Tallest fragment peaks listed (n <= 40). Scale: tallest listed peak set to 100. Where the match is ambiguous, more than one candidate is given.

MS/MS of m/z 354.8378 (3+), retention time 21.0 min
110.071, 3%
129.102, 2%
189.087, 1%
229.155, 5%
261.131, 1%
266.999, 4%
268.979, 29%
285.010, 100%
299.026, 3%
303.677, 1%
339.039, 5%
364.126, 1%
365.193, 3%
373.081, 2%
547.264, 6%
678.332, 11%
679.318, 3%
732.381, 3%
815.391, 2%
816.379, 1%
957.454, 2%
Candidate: SENGKGREW
Confidence: very likely
Not ruled out: none found
Mods: none; Elemental formula: C44H67N15O16; Calculated monoisotopic mass: 1061.4890 Da; Error: +2.4 ppm; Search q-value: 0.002; Protein: Uncharacterized protein KIAA0513 (KIAA0513, O60268); Measured neutral mass: 1061.492 Da; Order not shown by the fragments: S1-N3, G4-K5, G6-W9
Ion assignments: 547.264: y4; 732.381: y6; 957.454: y8-H2O; 189.087: a2

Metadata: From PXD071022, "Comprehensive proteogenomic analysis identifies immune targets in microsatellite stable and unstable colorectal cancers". The sample analysed here came from Homo sapiens. Conditions of this sample: material: primary tumor tissue (sigmoid colon); clinical group: colon adenocarcinoma; extract: HLA class I peptides (W6/32 immunoprecipitation). The peptides were analyzed without enzymatic digestion. Analysis was carried out on Orbitrap Ascend.